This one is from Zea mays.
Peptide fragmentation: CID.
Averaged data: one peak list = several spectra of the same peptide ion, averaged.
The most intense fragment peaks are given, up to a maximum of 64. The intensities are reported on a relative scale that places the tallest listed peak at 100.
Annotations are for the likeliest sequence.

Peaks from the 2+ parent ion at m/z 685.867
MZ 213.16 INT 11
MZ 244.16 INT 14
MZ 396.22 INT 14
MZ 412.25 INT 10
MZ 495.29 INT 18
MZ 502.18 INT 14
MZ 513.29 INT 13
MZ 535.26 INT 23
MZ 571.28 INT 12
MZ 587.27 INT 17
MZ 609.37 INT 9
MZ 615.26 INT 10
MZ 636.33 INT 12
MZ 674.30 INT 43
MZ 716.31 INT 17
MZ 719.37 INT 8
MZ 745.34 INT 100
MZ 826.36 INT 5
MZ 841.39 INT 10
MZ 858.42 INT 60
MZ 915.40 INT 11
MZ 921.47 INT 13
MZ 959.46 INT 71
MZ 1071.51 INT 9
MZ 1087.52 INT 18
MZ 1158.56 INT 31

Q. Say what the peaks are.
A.
y2: 244.16
y5: 587.27
y6: 674.30
y7: 745.34
y8: 858.42
y9: 959.46
y10: 1087.52
y11: 1158.56
y12^2: 636.33
b2: 213.16
b4: 412.25
b5: 513.29
y8-NH3: 841.39
y10-H2O^2: 535.26
y11-NH3^2: 571.28
b5-H2O: 495.29

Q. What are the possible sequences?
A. VLAQTLASNNDPK (prob. 0.99)

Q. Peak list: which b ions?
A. b2, b4 and b5.

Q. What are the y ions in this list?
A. y2, y5, y6, y7, y8, y9, y10, y11 and y12.

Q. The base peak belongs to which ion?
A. Identity of m/z 745.34: y7 - the last 7 residues (ASNNDPK), charge 1+.